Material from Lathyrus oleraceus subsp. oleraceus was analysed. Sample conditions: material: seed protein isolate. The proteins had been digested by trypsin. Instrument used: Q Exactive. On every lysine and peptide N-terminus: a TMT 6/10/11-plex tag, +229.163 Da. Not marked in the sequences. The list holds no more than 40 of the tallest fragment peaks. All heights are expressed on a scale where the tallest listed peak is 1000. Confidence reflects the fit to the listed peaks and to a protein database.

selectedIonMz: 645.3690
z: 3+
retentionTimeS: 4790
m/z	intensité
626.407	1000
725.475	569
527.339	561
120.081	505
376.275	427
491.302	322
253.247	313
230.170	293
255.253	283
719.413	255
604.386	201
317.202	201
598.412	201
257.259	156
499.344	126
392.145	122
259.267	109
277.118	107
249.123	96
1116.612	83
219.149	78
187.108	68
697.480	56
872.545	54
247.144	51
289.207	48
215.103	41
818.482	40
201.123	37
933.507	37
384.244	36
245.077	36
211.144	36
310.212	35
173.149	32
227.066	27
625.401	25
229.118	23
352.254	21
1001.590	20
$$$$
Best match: SPLVVFEDVDLDK
Match confidence: good
PTMs: only the fixed ones | Formula: C83[13C]8H146N16[15N]2O27 | Monoisotopic mass: 1933.0814 Da | Precursor mass error: +2.0 ppm | Matched intensity: 85% | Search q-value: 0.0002 | Measured neutral mass: 1933.085 Da | Order not fixed by the main ion series: P2-L3
Fragment matches: 376.28 [y1], 491.30 [y2], 604.39 [y3], 719.41 [y4], 818.48 [y5], 933.51 [y6], 317.20 [b1], 527.34 [b3], 626.41 [b4], 725.48 [b5], 872.55 [b6], 1001.59 [b7], 1116.61 [b8], 289.21 [a1], 499.34 [a3], 598.41 [a4], 697.48 [a5], 187.11 [internal-DV-CO], 201.12 [internal-DL-CO], 211.14 [internal-PL], 215.10 [internal-DV], 219.15 [internal-VF-CO], 227.07 [internal-ED-H2O], 229.12 [internal-DL], 245.08 [internal-ED], 247.14 [internal-VF], 249.12 [internal-FE-CO], 277.12 [internal-FE], 310.21 [internal-PLV], 392.15 [internal-FED], 120.08 [imm(F)], 230.17 [whole tag]